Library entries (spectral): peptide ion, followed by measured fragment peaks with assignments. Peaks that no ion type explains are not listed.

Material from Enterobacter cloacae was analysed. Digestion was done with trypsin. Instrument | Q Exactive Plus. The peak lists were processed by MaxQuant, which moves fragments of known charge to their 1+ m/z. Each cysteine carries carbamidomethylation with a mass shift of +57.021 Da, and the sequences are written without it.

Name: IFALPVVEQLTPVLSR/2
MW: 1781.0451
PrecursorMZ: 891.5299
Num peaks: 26
169.134 4 internal-PV-CO
175.120 1 y1
197.129 6 internal-PV
219.113 1 internal-FA
233.165 7 a2
261.161 25 b2
296.199 4 internal-PVV
332.198 45 b3
375.235 1 y3
417.287 4 a4
425.242 2 internal-PVVE
429.251 1 internal-FALP
445.282 2 b4
553.295 1 internal-PVVEQ
571.359 10 y5
666.383 2 internal-PVVEQL
672.406 9 y6
785.490 7 y7
913.549 8 y8
1042.592 16 y9
1141.661 14 y10
1240.730 5 y11
1319.772 3 y12-H2O
1337.783 100 y12
1450.868 4 y13
1521.906 4 y14
Confidence: 99%

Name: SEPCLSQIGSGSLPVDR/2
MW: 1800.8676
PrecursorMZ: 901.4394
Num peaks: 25
169.133 4 internal-PV-CO
175.120 22 y1
189.087 5 a2
197.129 5 internal-PV
230.097 7 internal-PC-CO
258.091 33 internal-PC
371.176 21 internal-PCL
458.208 8 internal-PCLS
486.268 36 y4
569.246 5 b5-H2O
586.267 13 internal-PCLSQ
587.252 8 b5
686.381 4 y6
699.353 12 internal-PCLSQI
743.409 15 y7
830.443 10 y8
887.461 100 y9
915.424 5 b8
1000.545 39 y10
1128.610 23 y11
1215.635 59 y12
1328.721 22 y13
1488.753 7 y14
1567.785 14 y15-H2O
1585.806 81 y15
Confidence: 99%

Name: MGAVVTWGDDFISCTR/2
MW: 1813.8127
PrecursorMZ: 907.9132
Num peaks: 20
175.119 6 y1
189.070 12 b2
228.135 11 internal-GAV
260.107 53 b3
288.136 4 internal-TW
327.203 8 internal-GAVV
331.181 27 a4
359.175 27 b4
430.249 6 a5
458.245 5 b5
523.231 16 y4
636.316 5 y5
783.385 21 y6
898.411 20 y7
1013.438 10 y8
1070.459 72 y9
1256.540 60 y10
1357.588 100 y11
1438.641 3 y12-H2O
1456.656 50 y12
Confidence: 99%

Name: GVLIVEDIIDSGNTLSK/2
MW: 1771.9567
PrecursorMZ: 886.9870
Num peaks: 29
129.103 13 a2
157.098 13 b2
185.165 7 internal-VL-CO
199.181 10 internal-LI-CO
213.161 6 internal-VL
227.176 9 internal-LI
234.146 10 y2
270.182 100 b3
344.147 6 internal-VED
347.231 6 y3
355.272 13 a4
383.267 32 b4
448.279 8 y4
454.341 6 a5
457.231 10 internal-IVED
482.335 9 b5
619.344 14 y6
706.376 35 y7
726.409 9 b7
821.401 44 y8
839.495 6 b8
934.487 54 y9
1047.573 23 y10
1162.600 39 y11
1273.630 15 y12-H2O
1291.644 64 y12
1372.700 7 y13-H2O
1390.711 69 y13
1503.793 14 y14
Confidence: 99%

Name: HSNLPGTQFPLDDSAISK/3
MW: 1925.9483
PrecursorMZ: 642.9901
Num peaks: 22
234.145 5 y2
326.172 4 internal-PLD
339.142 4 b3
384.189 4 internal-PGTQ
424.232 5 a4
441.199 7 internal-PLDD
452.226 35 b4
505.299 6 y5
599.268 9 internal-PLDDSA
606.299 10 b6
661.339 4 y12++
689.337 22 b7-H2O
707.349 7 b7
735.351 12 y7
736.342 4 y7 isotope
817.397 10 b8-H2O
835.407 30 b8
848.436 16 y8
945.491 100 y9
964.461 4 b9-H2O
982.481 19 b9
1092.557 15 y10
Confidence: 99%